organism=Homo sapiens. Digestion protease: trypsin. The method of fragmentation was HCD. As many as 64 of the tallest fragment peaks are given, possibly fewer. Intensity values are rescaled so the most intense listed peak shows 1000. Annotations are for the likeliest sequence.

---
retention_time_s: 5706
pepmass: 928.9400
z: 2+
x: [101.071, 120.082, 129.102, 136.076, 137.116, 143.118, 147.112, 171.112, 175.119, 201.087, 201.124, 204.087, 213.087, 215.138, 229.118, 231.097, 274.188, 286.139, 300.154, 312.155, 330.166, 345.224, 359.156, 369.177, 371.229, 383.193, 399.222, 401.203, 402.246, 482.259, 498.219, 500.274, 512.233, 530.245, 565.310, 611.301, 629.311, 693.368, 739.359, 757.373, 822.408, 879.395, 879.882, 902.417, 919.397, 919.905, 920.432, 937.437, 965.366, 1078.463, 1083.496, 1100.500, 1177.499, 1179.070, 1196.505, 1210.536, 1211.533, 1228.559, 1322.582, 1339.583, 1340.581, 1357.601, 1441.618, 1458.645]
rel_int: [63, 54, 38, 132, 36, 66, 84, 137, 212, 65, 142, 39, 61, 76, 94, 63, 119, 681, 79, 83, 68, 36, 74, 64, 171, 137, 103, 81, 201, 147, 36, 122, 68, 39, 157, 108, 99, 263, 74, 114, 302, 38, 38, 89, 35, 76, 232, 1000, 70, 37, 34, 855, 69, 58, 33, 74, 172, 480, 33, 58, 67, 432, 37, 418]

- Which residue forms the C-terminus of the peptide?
  R (arginine).

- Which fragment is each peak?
  175.119 = y_1 +R | 274.188 = y_2 +V | 345.224 = y_3 +A | 402.246 = y_4 +G | 565.310 = y_5 +Y | 693.368 = y_6 +Q | 822.408 = y_7 +E | 937.437 = y_8 +N[Deamidated] | 1100.500 = y_9 +Y | 1228.559 = y_10 +Q | 1357.601 = y_11 +E | 1458.645 = y_12 +T | 879.395 = y_15++ +ADL | 171.112 = b_2 +VA | 286.139 = b_3 +D | 399.222 = b_4 +L | 500.274 = b_5 +T | 629.311 = b_6 +E | 757.373 = b_7 +Q | 920.432 = b_8 +Y | 1210.536 = y_10-H2O | 1211.533 = y_10-NH3 | 1339.583 = y_11-H2O | 1340.581 = y_11-NH3 | 1441.618 = y_12-NH3 | 482.259 = b_5-H2O | 611.301 = b_6-H2O | 739.359 = b_7-H2O | 902.417 = b_8-H2O | 143.118 = a_2 | 371.229 = a_4 | 201.124 = int(DL-CO) | 213.087 = int(TE-H2O) | 215.138 = int(LT) | 229.118 = int(DL) | 231.097 = int(TE) | 300.154 = int(ADL) | 312.155 = int(DLT-H2O) | 330.166 = int(DLT) | 359.156 = int(TEQ) | 401.203 = int(ADLT) | 101.071 = imm. Q | 136.076 = imm. Y

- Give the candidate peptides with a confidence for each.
  1. VADLTEQYN[Deamidated]EQYGAVR	0.99

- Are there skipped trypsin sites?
  Zero missed sites.